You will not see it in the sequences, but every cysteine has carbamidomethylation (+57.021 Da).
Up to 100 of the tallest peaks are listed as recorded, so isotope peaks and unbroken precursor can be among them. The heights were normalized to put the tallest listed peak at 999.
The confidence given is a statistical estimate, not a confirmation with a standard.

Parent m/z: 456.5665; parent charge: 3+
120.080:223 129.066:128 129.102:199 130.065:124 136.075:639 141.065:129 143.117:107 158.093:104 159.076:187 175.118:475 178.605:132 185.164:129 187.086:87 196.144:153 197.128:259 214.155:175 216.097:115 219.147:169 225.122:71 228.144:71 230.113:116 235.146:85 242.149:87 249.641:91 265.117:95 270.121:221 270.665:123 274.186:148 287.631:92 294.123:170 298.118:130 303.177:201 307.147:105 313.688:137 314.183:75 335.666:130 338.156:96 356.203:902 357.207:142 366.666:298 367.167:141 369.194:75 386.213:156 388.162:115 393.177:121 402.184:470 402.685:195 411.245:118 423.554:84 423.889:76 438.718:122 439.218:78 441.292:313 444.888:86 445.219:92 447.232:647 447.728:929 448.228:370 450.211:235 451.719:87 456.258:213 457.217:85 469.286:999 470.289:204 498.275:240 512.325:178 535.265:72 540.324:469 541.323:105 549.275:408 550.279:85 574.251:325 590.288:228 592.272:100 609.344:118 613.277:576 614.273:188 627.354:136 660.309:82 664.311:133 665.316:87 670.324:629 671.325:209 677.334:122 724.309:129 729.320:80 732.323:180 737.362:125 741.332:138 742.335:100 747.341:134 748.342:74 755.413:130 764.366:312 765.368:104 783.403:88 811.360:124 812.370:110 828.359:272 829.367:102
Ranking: {"RAQLASQYM[+15.9949]QR": "99%"}
Bond coverage: 9 of 10 | Observed mass: 1366.678 Da
Assigned peaks: 175.118: y1, 303.177: y2, 450.211: y3, 613.277: y4, 741.332: y5, 828.359: y6, 228.144: b2, 356.203: b3, 178.605: b3^2+, 469.286: b4, 235.146: b4^2+, 540.324: b5, 270.665: b5^2+, 627.354: b6, 314.183: b6^2+, 755.413: b7, 158.093: y1-NH3, 386.213: y3-CH4SO, 549.275: y4-CH4SO, 677.334: y5-CH4SO, 724.309: y5-NH3, 764.366: y6-CH4SO, 609.344: b6-H2O, 441.292: a4, 512.325: a5, 136.075: immonium Y, 357.207: b3 M+1, 470.289: b4 M+1, 541.323: b5 M+1, 550.279: y4-CH4SO M+1, 742.335: y5 M+1, 765.368: y6-CH4SO M+1, 829.367: y6 M+1

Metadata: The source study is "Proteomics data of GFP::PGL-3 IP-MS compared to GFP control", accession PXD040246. The biological material was derived from Caenorhabditis elegans. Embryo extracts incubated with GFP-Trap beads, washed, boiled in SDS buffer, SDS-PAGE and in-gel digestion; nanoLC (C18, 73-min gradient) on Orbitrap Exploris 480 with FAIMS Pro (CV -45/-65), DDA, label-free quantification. Sample details: material: embryos; treatment: heat stress (26 °C); extract: GFP-Trap immunoprecipitation. Enzyme: trypsin. Fragmentation was carried out by HCD, with Orbitrap Exploris 480 as the instrument.